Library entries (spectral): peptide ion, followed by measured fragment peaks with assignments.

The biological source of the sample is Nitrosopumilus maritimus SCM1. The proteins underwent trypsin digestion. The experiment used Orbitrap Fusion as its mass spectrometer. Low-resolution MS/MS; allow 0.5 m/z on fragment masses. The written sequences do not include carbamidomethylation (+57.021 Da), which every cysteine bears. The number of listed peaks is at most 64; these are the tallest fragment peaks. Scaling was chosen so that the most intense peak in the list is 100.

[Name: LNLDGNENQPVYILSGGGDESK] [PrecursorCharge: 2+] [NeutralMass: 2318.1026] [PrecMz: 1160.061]
mz=228.2; y=15; annotation=b2
mz=234.2; y=8; annotation=y2
mz=259.1; y=4
mz=358.2; y=4
mz=382.2; y=7
mz=400.2; y=4
mz=445.3; y=4
mz=456.3; y=5; annotation=b4
mz=526.2; y=4
mz=529.3; y=4
mz=535.3; y=5; annotation=y5
mz=547.3; y=6
mz=592.3; y=8; annotation=y6
mz=593.3; y=5
mz=610.3; y=4; annotation=b6-NH3
mz=627.4; y=5; annotation=b6
mz=643.3; y=4
mz=649.4; y=33; annotation=y7
mz=650.3; y=6; annotation=y7 iso1
mz=718.5; y=4; annotation=y8-H2O
mz=722.4; y=4
mz=736.4; y=50; annotation=y8
mz=737.3; y=12; annotation=y8 iso1
mz=738.4; y=4
mz=739.3; y=6; annotation=b7-NH3
mz=756.4; y=5; annotation=b7
mz=757.5; y=4
mz=771.4; y=6
mz=831.5; y=4; annotation=y9-H2O
mz=849.4; y=55; annotation=y9
mz=850.4; y=12; annotation=y9 iso1
mz=853.5; y=8; annotation=b8-NH3
mz=868.3; y=5
mz=869.4; y=6
mz=870.0; y=5
mz=870.5; y=10; annotation=b8
mz=887.5; y=4
mz=947.4; y=4
mz=953.5; y=4
mz=962.5; y=28; annotation=y10
mz=963.5; y=14; annotation=y10 iso1
mz=964.4; y=16
mz=981.5; y=18; annotation=b9-NH3
mz=982.5; y=5; annotation=b9-NH3 iso1
mz=998.5; y=23; annotation=b9
mz=999.5; y=7; annotation=b9 iso1
mz=1125.6; y=35; annotation=y11
mz=1126.6; y=9; annotation=y11 iso1
mz=1151.0; y=5
mz=1151.7; y=9
mz=1177.6; y=4; annotation=b11-NH3
mz=1194.6; y=5; annotation=b11
mz=1224.6; y=7; annotation=y12
mz=1321.7; y=100; annotation=y13
mz=1322.3; y=5
mz=1322.8; y=44
mz=1357.7; y=5; annotation=b12
mz=1432.7; y=9; annotation=y14-NH3
mz=1433.7; y=4; annotation=y14-NH3 iso1
mz=1449.7; y=10; annotation=y14
mz=1563.8; y=11; annotation=y15
mz=1564.8; y=7; annotation=y15 iso1
mz=1692.8; y=5; annotation=y16
mz=1738.8; y=5
ID confidence: high, 99%

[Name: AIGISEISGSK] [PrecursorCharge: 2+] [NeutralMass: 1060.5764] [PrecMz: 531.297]
mz=120.1; y=6
mz=127.1; y=4
mz=129.1; y=7; annotation=y1-H2O
mz=143.1; y=10
mz=147.1; y=7; annotation=y1
mz=157.2; y=77; annotation=a2
mz=158.2; y=9
mz=171.1; y=5
mz=173.2; y=25
mz=174.2; y=6
mz=175.1; y=7
mz=185.1; y=31; annotation=b2
mz=186.1; y=5
mz=187.2; y=5
mz=201.2; y=11
mz=203.1; y=4
mz=215.2; y=6
mz=217.1; y=5; annotation=y2-NH3
mz=233.1; y=4
mz=242.2; y=20; annotation=b3
mz=243.1; y=4
mz=258.1; y=6
mz=260.1; y=4
mz=327.3; y=11; annotation=a4
mz=341.2; y=4
mz=355.2; y=4; annotation=b4
mz=374.2; y=4
mz=375.4; y=4
mz=378.3; y=13; annotation=y4
mz=379.3; y=3; annotation=y4 iso1
mz=455.4; y=4
mz=471.2; y=4
mz=475.3; y=6
mz=476.4; y=5
mz=491.3; y=10; annotation=y5
mz=492.3; y=3; annotation=y5 iso1
mz=500.3; y=5
mz=500.8; y=6
mz=501.3; y=5
mz=504.3; y=4
mz=522.1; y=4
mz=522.7; y=4
mz=588.4; y=8
mz=589.5; y=12
mz=590.4; y=8
mz=618.4; y=5
mz=620.4; y=6; annotation=y6
mz=681.4; y=4
mz=688.5; y=4
mz=689.4; y=7; annotation=y7-H2O
mz=707.5; y=53; annotation=y7
mz=708.5; y=24; annotation=y7 iso1
mz=716.3; y=5
mz=719.5; y=4
mz=731.5; y=4
mz=803.5; y=4; annotation=y8-NH3
mz=820.5; y=9; annotation=y8
mz=821.5; y=6; annotation=y8 iso1
mz=859.5; y=11; annotation=y9-H2O
mz=860.6; y=22
mz=861.5; y=4
mz=877.5; y=100; annotation=y9
mz=878.5; y=55; annotation=y9 iso1
mz=947.6; y=5
ID confidence: high, 99%

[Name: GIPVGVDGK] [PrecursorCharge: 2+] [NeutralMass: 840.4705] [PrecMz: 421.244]
mz=101.1; y=5
mz=102.1; y=5
mz=120.1; y=5
mz=129.2; y=25; annotation=y1-H2O
mz=130.1; y=8
mz=143.2; y=79; annotation=a2
mz=144.2; y=6
mz=147.2; y=11; annotation=y1
mz=167.2; y=11
mz=169.2; y=68
mz=170.2; y=6
mz=171.1; y=11; annotation=b2
mz=175.2; y=10
mz=182.2; y=18
mz=183.2; y=22
mz=185.1; y=7
mz=186.2; y=7
mz=187.2; y=7
mz=197.2; y=30
mz=200.2; y=12
mz=201.1; y=5
mz=204.2; y=58; annotation=y2
mz=205.1; y=5
mz=210.2; y=6
mz=211.2; y=5
mz=228.1; y=5
mz=244.2; y=4
mz=248.2; y=10
mz=254.2; y=10
mz=268.2; y=5; annotation=b3
mz=272.2; y=4
mz=274.2; y=8
mz=319.3; y=21; annotation=y3
mz=325.3; y=13
mz=336.3; y=82; annotation=y7(2+)
mz=336.7; y=37
mz=337.2; y=6
mz=339.2; y=5
mz=341.2; y=11
mz=353.3; y=11
mz=371.2; y=7
mz=387.3; y=16
mz=389.2; y=5
mz=412.3; y=19; annotation=precursor-H2O(2+)
mz=412.8; y=11
mz=418.3; y=5; annotation=y4
mz=457.3; y=5; annotation=y5-H2O
mz=468.3; y=45
mz=469.3; y=12
mz=475.3; y=100; annotation=y5
mz=476.3; y=21; annotation=y5 iso1
mz=486.4; y=17
mz=487.4; y=5
mz=543.3; y=6
mz=557.4; y=5; annotation=y6-NH3
mz=574.4; y=50; annotation=y6
mz=575.4; y=12; annotation=y6 iso1
mz=581.4; y=9
mz=614.5; y=45
mz=615.4; y=15
mz=653.4; y=5; annotation=y7-H2O
mz=671.4; y=51; annotation=y7
mz=672.4; y=20; annotation=y7 iso1
mz=713.5; y=4
ID confidence: high, 99%

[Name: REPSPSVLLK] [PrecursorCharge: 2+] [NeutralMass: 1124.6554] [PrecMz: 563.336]
mz=110.1; y=10
mz=120.1; y=5
mz=129.1; y=48; annotation=a1
mz=130.1; y=26
mz=136.1; y=10
mz=147.1; y=74; annotation=y1
mz=157.1; y=10
mz=175.1; y=7
mz=185.0; y=6
mz=207.2; y=7
mz=215.1; y=5
mz=226.2; y=5
mz=227.2; y=5
mz=235.1; y=6
mz=242.2; y=7; annotation=y2-H2O
mz=260.3; y=40; annotation=y2
mz=261.2; y=6
mz=286.1; y=7; annotation=b2
mz=318.7; y=6
mz=368.2; y=26
mz=368.8; y=6
mz=373.4; y=14; annotation=y3
mz=374.4; y=5; annotation=y3 iso1
mz=377.3; y=12; annotation=b7(2+)
mz=377.7; y=6
mz=433.8; y=9; annotation=b8(2+)
mz=434.3; y=9
mz=459.2; y=5
mz=470.3; y=8; annotation=b4
mz=554.4; y=8; annotation=precursor-H2O(2+)
mz=554.8; y=17
mz=555.4; y=12
mz=636.3; y=14; annotation=b6-H2O
mz=637.4; y=6
mz=645.4; y=5
mz=648.4; y=5
mz=654.4; y=27; annotation=b6
mz=655.4; y=6; annotation=b6 iso1
mz=671.4; y=6
mz=725.5; y=16; annotation=y7-H2O or a7
mz=726.4; y=7
mz=736.4; y=6; annotation=b7-NH3
mz=737.5; y=7
mz=744.5; y=5
mz=753.4; y=93; annotation=b7
mz=754.0; y=13
mz=754.5; y=33
mz=831.5; y=5
mz=838.5; y=26; annotation=a8
mz=839.5; y=12
mz=840.6; y=11; annotation=y8
mz=841.6; y=6; annotation=y8 iso1
mz=866.6; y=100; annotation=b8
mz=867.0; y=8
mz=867.5; y=51
mz=893.5; y=7
mz=951.7; y=23; annotation=a9 or y9-H2O
mz=952.6; y=15
mz=958.5; y=5
mz=969.7; y=8; annotation=y9
mz=979.6; y=58; annotation=b9
mz=980.6; y=32; annotation=b9 iso1
mz=987.6; y=8
mz=997.6; y=6
ID confidence: high, 99%

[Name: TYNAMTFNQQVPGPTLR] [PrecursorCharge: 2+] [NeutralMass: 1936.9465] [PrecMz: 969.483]
mz=186.1; y=2
mz=237.1; y=6; annotation=a2
mz=265.1; y=5; annotation=b2
mz=278.2; y=2
mz=317.1; y=1
mz=377.1; y=2
mz=379.1; y=7; annotation=b3
mz=422.3; y=1
mz=432.2; y=2; annotation=b4-H2O
mz=450.2; y=9; annotation=b4
mz=451.3; y=1; annotation=b4 iso1
mz=486.4; y=3; annotation=y4
mz=488.3; y=2
mz=489.3; y=2; annotation=y9-H2O(2+)
mz=505.3; y=3
mz=517.1; y=3
mz=536.7; y=1
mz=543.3; y=4; annotation=y5
mz=581.3; y=3; annotation=b5
mz=596.1; y=3
mz=619.3; y=2
mz=623.3; y=3; annotation=y6-NH3
mz=636.3; y=2
mz=640.4; y=100; annotation=y6
mz=641.0; y=2
mz=641.4; y=16
mz=647.3; y=3
mz=664.3; y=2; annotation=b6-H2O
mz=682.3; y=2; annotation=b6
mz=700.3; y=1
mz=718.3; y=2
mz=739.6; y=16; annotation=y7
mz=790.3; y=2
mz=829.4; y=2; annotation=b7
mz=862.5; y=2
mz=867.6; y=7; annotation=y8
mz=935.6; y=2
mz=936.4; y=2
mz=995.6; y=8; annotation=y9
mz=1017.5; y=2
mz=1034.6; y=2
mz=1071.5; y=3; annotation=b9
mz=1092.6; y=2
mz=1109.6; y=18; annotation=y10
mz=1110.6; y=5; annotation=y10 iso1
mz=1164.4; y=2
mz=1182.5; y=2; annotation=b10-NH3
mz=1199.6; y=3; annotation=b10
mz=1239.7; y=2
mz=1256.7; y=17; annotation=y11
mz=1257.7; y=6; annotation=y11 iso1
mz=1263.5; y=2
mz=1280.7; y=2; annotation=b11-H2O
mz=1281.5; y=2
mz=1282.6; y=1
mz=1298.6; y=2; annotation=b11
mz=1340.7; y=4; annotation=y12-NH3
mz=1357.8; y=26; annotation=y12
mz=1358.8; y=9; annotation=y12 iso1
mz=1471.8; y=1
mz=1488.8; y=10; annotation=y13
mz=1489.8; y=6; annotation=y13 iso1
mz=1559.8; y=4; annotation=y14
mz=1673.9; y=3; annotation=y15
ID confidence: high, 99%

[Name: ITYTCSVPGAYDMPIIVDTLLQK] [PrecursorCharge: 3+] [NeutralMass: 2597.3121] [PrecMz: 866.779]
mz=183.1; y=21
mz=187.1; y=11; annotation=a2
mz=211.1; y=28
mz=215.1; y=12; annotation=b2
mz=242.1; y=21
mz=258.2; y=13; annotation=y2-NH3
mz=314.1; y=13
mz=324.2; y=13
mz=355.2; y=15
mz=388.3; y=13; annotation=y3
mz=458.2; y=12
mz=486.3; y=16
mz=504.2; y=83
mz=505.2; y=24
mz=528.3; y=11
mz=570.4; y=24; annotation=y10(2+)
mz=570.9; y=26
mz=571.3; y=14
mz=593.2; y=17
mz=602.5; y=18; annotation=y5
mz=603.4; y=12
mz=621.4; y=10; annotation=b5-H2O
mz=635.3; y=12
mz=636.0; y=11; annotation=y11(2+)
mz=676.3; y=11
mz=694.3; y=12
mz=717.5; y=34; annotation=y6
mz=718.5; y=10; annotation=y6 iso1
mz=789.5; y=14
mz=790.4; y=14
mz=797.4; y=14; annotation=a7
mz=807.4; y=20; annotation=b7-H2O
mz=808.4; y=13; annotation=b7-H2O iso1
mz=816.5; y=48; annotation=y7
mz=817.4; y=33
mz=825.4; y=20; annotation=b7
mz=826.4; y=14
mz=834.5; y=13
mz=849.3; y=90
mz=861.6; y=13
mz=887.5; y=18; annotation=y16(2+)
mz=888.0; y=22
mz=888.5; y=14
mz=929.6; y=42; annotation=y8
mz=930.6; y=42
mz=931.5; y=15
mz=1034.6; y=11
mz=1042.7; y=18; annotation=y9
mz=1043.7; y=12; annotation=y9 iso1
mz=1050.6; y=10; annotation=b10
mz=1051.5; y=11
mz=1071.5; y=10
mz=1121.6; y=16
mz=1139.8; y=100; annotation=y10
mz=1140.8; y=77; annotation=y10 iso1
mz=1141.7; y=27
mz=1193.7; y=19
mz=1270.7; y=13; annotation=y11
mz=1271.7; y=14
mz=1279.7; y=25
mz=1280.7; y=11
mz=1378.7; y=17
mz=1379.7; y=15
mz=1492.8; y=10
ID confidence: high, 99%